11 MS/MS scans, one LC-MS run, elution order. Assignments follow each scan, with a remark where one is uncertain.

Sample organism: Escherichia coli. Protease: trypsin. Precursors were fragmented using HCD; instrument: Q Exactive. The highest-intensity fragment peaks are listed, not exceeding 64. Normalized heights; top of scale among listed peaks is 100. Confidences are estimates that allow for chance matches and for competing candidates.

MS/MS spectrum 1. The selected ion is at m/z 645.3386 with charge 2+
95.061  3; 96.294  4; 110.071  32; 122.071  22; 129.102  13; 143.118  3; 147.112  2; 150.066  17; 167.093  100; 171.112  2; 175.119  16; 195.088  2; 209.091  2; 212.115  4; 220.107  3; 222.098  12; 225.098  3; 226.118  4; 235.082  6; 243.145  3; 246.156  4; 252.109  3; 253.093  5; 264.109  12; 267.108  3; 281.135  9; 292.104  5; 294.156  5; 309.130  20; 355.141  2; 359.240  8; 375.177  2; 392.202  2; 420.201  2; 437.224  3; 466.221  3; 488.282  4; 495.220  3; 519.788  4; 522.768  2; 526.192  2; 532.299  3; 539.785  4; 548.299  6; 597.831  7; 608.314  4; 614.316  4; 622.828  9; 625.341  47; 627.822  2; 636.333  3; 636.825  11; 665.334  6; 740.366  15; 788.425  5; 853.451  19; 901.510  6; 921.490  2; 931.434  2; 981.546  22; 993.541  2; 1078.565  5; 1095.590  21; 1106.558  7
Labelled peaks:
m/z 175.119: y1
m/z 246.156: y2
m/z 359.240: y3
m/z 488.282: y4
m/z 625.341: y5
m/z 740.366: y6
m/z 853.451: y7
m/z 981.546: y8
m/z 1095.590: y9
m/z 548.299: y9(2+)
m/z 309.130: b2
m/z 437.224: b3
m/z 665.334: b5
m/z 931.434: b7
m/z 466.221: b7(2+)
m/z 522.768: b8(2+)
m/z 608.314: y5-NH3
m/z 1078.565: y9-NH3
m/z 539.785: y9-NH3(2+)
m/z 292.104: b2-NH3
m/z 420.201: b3-NH3
m/z 532.299: b4-H2O
m/z 167.093: a1
m/z 281.135: a2
m/z 636.333: prec-H2O(2+)
m/z 636.825: prec-NH3(2+)
m/z 225.098: int DH-CO
m/z 243.145: int NK
m/z 253.093: int DH
m/z 267.108: int HE
m/z 495.220: int LDHE
m/z 110.071: Imm-H
Candidates:
#1 H(cam)NKLDHEIAR (weak)
#2 (cam)-HNKLDHEIAR (very weak)
These differ only in where the modification sits.
Protein match: Uncharacterized protein YdcH (ydcH, P0ACW6) | Location: 26-35

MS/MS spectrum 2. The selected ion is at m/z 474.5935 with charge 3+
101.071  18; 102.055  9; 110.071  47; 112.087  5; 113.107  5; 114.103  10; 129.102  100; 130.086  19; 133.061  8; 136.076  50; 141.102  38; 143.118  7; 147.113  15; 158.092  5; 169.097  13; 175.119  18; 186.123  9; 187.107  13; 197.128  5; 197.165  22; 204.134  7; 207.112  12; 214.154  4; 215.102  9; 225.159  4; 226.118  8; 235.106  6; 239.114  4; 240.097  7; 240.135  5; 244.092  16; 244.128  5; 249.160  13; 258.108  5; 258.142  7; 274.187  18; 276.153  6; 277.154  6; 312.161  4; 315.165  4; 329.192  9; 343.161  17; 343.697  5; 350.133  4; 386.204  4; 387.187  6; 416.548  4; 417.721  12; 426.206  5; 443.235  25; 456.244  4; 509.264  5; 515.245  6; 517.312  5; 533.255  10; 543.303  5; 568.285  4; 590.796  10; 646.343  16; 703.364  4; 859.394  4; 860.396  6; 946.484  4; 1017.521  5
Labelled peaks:
m/z 147.113: y1
m/z 276.153: y2
m/z 533.255: y4
m/z 646.343: y5
m/z 946.484: y7
m/z 1017.521: y8
m/z 509.264: y8(2+)
m/z 590.796: y9(2+)
m/z 129.102: y1-H2O
m/z 130.086: y1-NH3
m/z 258.142: y2-H2O
m/z 386.204: y3-H2O
m/z 387.187: y3-NH3
m/z 515.245: y4-H2O
m/z 225.159: b2-NH3
m/z 350.133: int YAD
m/z 101.071: Imm-Q
m/z 102.055: Imm-E
m/z 136.076: Imm-Y
Candidates:
#1 KIYADK(cam)LEQEK (weak)
#2 KIYAD(cam)KLEQEK (very weak)
These differ only in where the modification sits.

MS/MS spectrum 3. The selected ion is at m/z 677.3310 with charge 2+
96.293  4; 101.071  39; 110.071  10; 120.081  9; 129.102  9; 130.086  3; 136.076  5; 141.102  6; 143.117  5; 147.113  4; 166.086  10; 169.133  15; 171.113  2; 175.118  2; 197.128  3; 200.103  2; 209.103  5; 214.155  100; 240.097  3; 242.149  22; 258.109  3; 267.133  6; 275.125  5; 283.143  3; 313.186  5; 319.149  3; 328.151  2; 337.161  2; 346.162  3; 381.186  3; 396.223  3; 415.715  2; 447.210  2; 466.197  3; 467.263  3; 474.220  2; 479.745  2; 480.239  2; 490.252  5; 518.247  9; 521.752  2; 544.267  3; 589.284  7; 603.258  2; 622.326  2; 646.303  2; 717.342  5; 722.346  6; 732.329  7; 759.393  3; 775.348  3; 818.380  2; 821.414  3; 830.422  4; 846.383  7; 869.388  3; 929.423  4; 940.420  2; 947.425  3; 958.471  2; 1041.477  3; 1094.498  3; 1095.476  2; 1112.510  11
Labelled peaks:
m/z 166.086: y1
m/z 267.133: y2
m/z 732.329: y6
m/z 869.388: y7
m/z 940.420: y8
m/z 1041.477: y9
m/z 1112.510: y10
m/z 242.149: b2
m/z 313.186: b3
m/z 622.326: b6
m/z 759.393: b7
m/z 830.422: b8
m/z 415.715: b8(2+)
m/z 958.471: b9
m/z 479.745: b9(2+)
m/z 544.267: b10(2+)
m/z 1094.498: y10-H2O
m/z 1095.476: y10-NH3
m/z 396.223: b4-H2O
m/z 467.263: b5-H2O
m/z 101.071: a1
m/z 214.155: a2
m/z 200.103: int AQ
m/z 209.103: int AH
m/z 240.097: int QE-H2O
m/z 258.109: int QE
m/z 275.125: int HH
m/z 337.161: int HAQ
m/z 346.162: int AHH
m/z 381.186: int ATAH
m/z 447.210: int TAHH
m/z 474.220: int HHAQ
m/z 110.071: Imm-H
m/z 120.081: Imm-F
Candidates:
#1 (cam)-AIATAHHAQETF (moderate)

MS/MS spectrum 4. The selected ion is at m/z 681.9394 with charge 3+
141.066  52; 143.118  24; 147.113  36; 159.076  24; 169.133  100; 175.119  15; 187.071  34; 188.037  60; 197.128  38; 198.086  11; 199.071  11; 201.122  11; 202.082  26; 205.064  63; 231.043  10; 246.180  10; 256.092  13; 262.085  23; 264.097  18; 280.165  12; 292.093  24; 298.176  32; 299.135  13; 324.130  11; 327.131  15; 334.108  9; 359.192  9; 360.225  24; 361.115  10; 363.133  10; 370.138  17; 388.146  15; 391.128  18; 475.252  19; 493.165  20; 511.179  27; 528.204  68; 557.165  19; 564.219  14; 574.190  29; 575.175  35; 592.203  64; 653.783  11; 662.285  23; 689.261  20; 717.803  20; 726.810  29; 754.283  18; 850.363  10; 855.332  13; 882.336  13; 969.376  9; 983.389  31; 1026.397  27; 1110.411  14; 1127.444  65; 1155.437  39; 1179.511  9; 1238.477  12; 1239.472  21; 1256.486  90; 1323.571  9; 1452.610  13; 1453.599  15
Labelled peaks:
m/z 147.113: y1
m/z 246.180: y2
m/z 360.225: y3
m/z 475.252: y4
m/z 1155.437: y8
m/z 1256.486: y9
m/z 1452.610: y11
m/z 726.810: y11(2+)
m/z 205.064: b2
m/z 262.085: b3
m/z 391.128: b4
m/z 592.203: b6
m/z 689.261: b7
m/z 1238.477: y9-H2O
m/z 1239.472: y9-NH3
m/z 717.803: y11-H2O(2+)
m/z 141.066: b2-CH4SO
m/z 198.086: b3-CH4SO
m/z 327.131: b4-CH4SO
m/z 528.204: b6-CH4SO
m/z 574.190: b6-H2O
m/z 575.175: b6-NH3
m/z 363.133: a4
m/z 280.165: int PVT-H2O
m/z 298.176: int PVT
m/z 299.135: int SNP
m/z 334.108: int M(ox)GE
m/z 388.146: int GESN
Candidates:
#1 GM(ox)GESNPVTGNTC(gsh)DNVK (strong)
Chemical formula: C77H126N24O35S3 | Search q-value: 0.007 | Protein match: Outer membrane protein A (ompA, P0A911) | Location: 299-315 | Residues whose order the peaks leave open: G1-M2, S5-N6, G10-C13

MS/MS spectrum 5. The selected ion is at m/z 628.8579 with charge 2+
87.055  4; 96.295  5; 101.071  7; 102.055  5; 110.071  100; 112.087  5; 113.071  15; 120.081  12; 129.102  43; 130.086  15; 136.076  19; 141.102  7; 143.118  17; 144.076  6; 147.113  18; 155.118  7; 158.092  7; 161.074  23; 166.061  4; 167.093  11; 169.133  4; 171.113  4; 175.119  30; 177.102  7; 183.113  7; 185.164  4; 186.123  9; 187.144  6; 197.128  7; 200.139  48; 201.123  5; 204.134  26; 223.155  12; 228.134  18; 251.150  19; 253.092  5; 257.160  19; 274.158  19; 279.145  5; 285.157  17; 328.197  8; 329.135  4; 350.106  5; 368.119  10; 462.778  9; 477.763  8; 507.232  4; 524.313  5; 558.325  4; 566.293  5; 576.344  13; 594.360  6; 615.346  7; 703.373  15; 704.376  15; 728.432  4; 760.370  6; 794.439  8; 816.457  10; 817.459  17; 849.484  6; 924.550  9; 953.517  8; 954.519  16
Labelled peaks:
m/z 147.113: y1
m/z 204.134: y2
m/z 558.325: y6
m/z 615.346: y7
m/z 728.432: y8
m/z 285.157: b2
m/z 954.519: b9
m/z 129.102: y1-H2O
m/z 130.086: y1-NH3
m/z 186.123: y2-H2O
m/z 144.076: a1
m/z 257.160: a2
m/z 87.055: Imm-N
Candidates:
#1 (cam)-NILMIGPTGVGK (moderate)
#2 NILM(cam)IGPTGVGK (very weak)
These differ only in where the modification sits.

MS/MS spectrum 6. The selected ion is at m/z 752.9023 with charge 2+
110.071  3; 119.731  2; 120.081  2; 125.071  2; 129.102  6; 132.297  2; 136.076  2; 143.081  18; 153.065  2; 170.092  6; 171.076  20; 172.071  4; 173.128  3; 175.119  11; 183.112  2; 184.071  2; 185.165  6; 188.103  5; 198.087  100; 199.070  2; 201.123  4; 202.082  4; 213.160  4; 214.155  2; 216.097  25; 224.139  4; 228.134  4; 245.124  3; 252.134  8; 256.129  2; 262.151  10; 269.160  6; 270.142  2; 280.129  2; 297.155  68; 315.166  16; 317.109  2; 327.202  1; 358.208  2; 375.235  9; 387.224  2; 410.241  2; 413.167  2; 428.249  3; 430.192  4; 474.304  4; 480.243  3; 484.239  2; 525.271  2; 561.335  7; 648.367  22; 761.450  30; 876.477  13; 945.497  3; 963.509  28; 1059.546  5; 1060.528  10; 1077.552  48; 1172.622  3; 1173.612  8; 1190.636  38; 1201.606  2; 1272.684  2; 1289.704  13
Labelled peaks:
m/z 175.119: y1
m/z 262.151: y2
m/z 375.235: y3
m/z 474.304: y4
m/z 561.335: y5
m/z 648.367: y6
m/z 761.450: y7
m/z 876.477: y8
m/z 963.509: y9
m/z 1077.552: y10
m/z 1190.636: y11
m/z 1289.704: y12
m/z 216.097: b2
m/z 315.166: b3
m/z 428.249: b4
m/z 245.124: y2-NH3
m/z 358.208: y3-NH3
m/z 945.497: y9-H2O
m/z 1059.546: y10-H2O
m/z 1060.528: y10-NH3
m/z 1172.622: y11-H2O
m/z 1173.612: y11-NH3
m/z 1272.684: y12-NH3
m/z 198.087: b2-H2O
m/z 297.155: b3-H2O
m/z 410.241: b4-H2O
m/z 525.271: b5-NH3
m/z 188.103: a2
m/z 173.128: int TV-CO
m/z 183.112: int TV-H2O
m/z 184.071: int NS-H2O
m/z 185.165: int VL-CO
m/z 201.123: int TV
m/z 202.082: int NS
m/z 213.160: int VL
m/z 228.134: int LN
m/z 317.109: int NSD
m/z 327.202: int VLN
m/z 387.224: int ISSV
m/z 430.192: int LNSD
Candidates:
#1 (cam)-GTVLNSDISSVISR (weak)

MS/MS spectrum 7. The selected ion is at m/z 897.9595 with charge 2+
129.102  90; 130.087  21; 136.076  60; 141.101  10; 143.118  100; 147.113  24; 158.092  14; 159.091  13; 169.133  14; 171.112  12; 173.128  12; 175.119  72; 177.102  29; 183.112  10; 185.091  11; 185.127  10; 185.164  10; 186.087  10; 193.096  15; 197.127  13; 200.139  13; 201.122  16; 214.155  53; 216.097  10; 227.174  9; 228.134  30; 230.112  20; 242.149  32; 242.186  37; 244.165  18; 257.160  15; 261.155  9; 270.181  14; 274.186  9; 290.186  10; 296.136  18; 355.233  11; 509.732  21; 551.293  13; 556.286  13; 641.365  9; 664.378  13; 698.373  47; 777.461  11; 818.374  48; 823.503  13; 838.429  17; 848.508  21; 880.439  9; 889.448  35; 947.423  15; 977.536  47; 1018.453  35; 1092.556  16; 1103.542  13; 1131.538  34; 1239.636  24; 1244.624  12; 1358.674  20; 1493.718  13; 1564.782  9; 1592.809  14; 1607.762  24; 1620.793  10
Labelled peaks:
m/z 175.119: y1
m/z 274.186: y2
m/z 551.293: y4
m/z 664.378: y5
m/z 777.461: y6
m/z 848.508: y7
m/z 977.536: y8
m/z 1092.556: y9
m/z 1239.636: y10
m/z 698.373: y11(2+)
m/z 171.112: b1
m/z 228.134: b2
m/z 556.286: b5
m/z 818.374: b7
m/z 947.423: b8
m/z 1018.453: b9
m/z 509.732: b9(2+)
m/z 1131.538: b10
m/z 1244.624: b11
m/z 1358.674: b12
m/z 1620.793: b14
m/z 158.092: y1-NH3
m/z 1493.718: y12-NH3
m/z 1607.762: y14-NH3
m/z 143.118: a1
m/z 200.139: a2
m/z 257.160: a3
m/z 1103.542: a10
m/z 1592.809: a14
m/z 889.448: prec-NH3(2+)
m/z 185.127: int AI
m/z 227.174: int II
m/z 136.076: Imm-Y
Candidates:
#1 (cam)-IGGDRFDEAIINYVR (moderate)

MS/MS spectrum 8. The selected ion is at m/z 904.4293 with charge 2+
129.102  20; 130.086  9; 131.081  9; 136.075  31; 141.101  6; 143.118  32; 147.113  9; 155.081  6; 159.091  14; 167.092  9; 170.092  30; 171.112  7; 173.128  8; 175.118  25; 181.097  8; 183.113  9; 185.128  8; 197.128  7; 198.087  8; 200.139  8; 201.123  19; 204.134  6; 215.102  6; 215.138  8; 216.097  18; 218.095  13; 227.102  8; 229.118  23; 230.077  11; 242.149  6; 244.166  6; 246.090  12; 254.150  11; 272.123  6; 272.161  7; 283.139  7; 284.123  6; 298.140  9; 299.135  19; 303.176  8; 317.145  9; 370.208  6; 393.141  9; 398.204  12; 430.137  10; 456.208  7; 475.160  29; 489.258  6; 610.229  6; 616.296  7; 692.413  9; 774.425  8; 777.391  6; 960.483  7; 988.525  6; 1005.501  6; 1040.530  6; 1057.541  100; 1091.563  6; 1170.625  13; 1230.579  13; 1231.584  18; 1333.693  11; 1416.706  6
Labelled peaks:
m/z 175.118: y1
m/z 303.176: y2
m/z 489.258: y3
m/z 774.425: y6
m/z 960.483: y8
m/z 1057.541: y9
m/z 1170.625: y10
m/z 1333.693: y11
m/z 246.090: b2
m/z 475.160: b4
m/z 218.095: a2
m/z 284.123: int PGE
m/z 393.141: int NDY
m/z 456.208: int PGETA
m/z 136.075: Imm-Y
m/z 159.091: Imm-W
Candidates:
#1 (cam)-GMNDYLPGETAIWQR (moderate)

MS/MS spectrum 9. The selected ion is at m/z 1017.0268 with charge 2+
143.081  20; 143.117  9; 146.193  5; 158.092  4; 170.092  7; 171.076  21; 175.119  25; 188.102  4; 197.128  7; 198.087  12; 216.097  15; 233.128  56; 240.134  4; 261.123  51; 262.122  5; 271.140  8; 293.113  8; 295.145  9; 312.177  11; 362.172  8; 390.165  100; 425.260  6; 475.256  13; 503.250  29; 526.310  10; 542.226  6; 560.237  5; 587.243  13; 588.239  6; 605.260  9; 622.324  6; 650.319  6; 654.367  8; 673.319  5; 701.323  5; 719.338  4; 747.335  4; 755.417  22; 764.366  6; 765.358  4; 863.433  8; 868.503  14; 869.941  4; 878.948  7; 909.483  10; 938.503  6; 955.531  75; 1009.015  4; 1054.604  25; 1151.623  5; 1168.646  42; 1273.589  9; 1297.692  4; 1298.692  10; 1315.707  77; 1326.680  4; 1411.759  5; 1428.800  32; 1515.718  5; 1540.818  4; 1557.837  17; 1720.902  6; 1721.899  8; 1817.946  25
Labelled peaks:
m/z 175.119: y1
m/z 312.177: y2
m/z 425.260: y3
m/z 526.310: y4
m/z 654.367: y5
m/z 755.417: y6
m/z 868.503: y7
m/z 955.531: y8
m/z 1054.604: y9
m/z 1168.646: y10
m/z 1315.707: y11
m/z 1428.800: y12
m/z 1557.837: y13
m/z 1720.902: y14
m/z 1817.946: y15
m/z 909.483: y15(2+)
m/z 216.097: b2
m/z 605.260: b5
m/z 1721.899: b15
m/z 158.092: y1-NH3
m/z 938.503: y8-NH3
m/z 1151.623: y10-NH3
m/z 1297.692: y11-H2O
m/z 1298.692: y11-NH3
m/z 1411.759: y12-NH3
m/z 1540.818: y13-NH3
m/z 198.087: b2-H2O
m/z 295.145: b3-H2O
m/z 587.243: b5-H2O
m/z 188.102: a2
m/z 233.128: int PY-CO
m/z 261.123: int PY
m/z 293.113: int YE
m/z 362.172: int TPY
m/z 390.165: int PYE
m/z 503.250: int PYEI
m/z 650.319: int PYEIF
m/z 764.366: int PYEIFN
Candidates:
#1 (cam)-GTPYEIFNVSLTQTLHR (weak)

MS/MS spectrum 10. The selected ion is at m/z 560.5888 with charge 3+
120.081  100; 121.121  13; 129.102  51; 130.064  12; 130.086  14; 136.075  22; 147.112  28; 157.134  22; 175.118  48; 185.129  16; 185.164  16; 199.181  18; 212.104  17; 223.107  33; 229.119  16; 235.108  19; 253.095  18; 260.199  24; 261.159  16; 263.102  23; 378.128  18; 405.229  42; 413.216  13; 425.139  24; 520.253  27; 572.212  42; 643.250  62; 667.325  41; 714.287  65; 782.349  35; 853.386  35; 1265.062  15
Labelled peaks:
m/z 175.118: y1
m/z 405.229: y3
m/z 520.253: y4
m/z 667.325: y5
m/z 782.349: y6
m/z 853.386: y7
m/z 425.139: b3
m/z 572.212: b4
m/z 643.250: b5
m/z 714.287: b6
m/z 157.134: int AI-CO
m/z 185.129: int AI
m/z 235.108: int DF-CO
m/z 253.095: int HD
m/z 263.102: int DF
m/z 378.128: int DFD
m/z 120.081: Imm-F
Candidates:
#1 (cam)-DHDFAAIADFDMVR (weak)
#2 DHD(cam)FAAIADFDMVR (very weak)
These differ only in where the modification sits.

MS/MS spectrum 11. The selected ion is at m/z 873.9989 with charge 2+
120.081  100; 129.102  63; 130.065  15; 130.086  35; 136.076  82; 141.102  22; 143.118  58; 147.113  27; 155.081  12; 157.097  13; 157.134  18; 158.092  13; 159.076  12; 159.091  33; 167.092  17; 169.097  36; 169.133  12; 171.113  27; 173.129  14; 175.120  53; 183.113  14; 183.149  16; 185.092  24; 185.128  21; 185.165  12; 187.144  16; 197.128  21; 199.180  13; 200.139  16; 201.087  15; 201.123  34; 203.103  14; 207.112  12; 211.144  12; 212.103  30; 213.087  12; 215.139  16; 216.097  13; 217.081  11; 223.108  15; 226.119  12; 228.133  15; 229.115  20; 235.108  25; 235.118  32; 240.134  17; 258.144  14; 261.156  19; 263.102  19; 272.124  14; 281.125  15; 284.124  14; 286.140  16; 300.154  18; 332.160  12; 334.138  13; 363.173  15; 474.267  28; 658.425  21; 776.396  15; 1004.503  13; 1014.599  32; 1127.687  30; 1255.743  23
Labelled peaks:
m/z 175.120: y1
m/z 658.425: y6
m/z 1014.599: y10
m/z 1127.687: y11
m/z 1255.743: y12
m/z 171.113: b1
m/z 258.144: b2
m/z 158.092: y1-NH3
m/z 240.134: b2-H2O
m/z 143.118: a1
Candidates:
#1 (cam)-ISPHQLGLADVLSALR (very weak)
#2 ISPH(cam)QLGLADVLSALR (very weak)
These differ only in where the modification sits.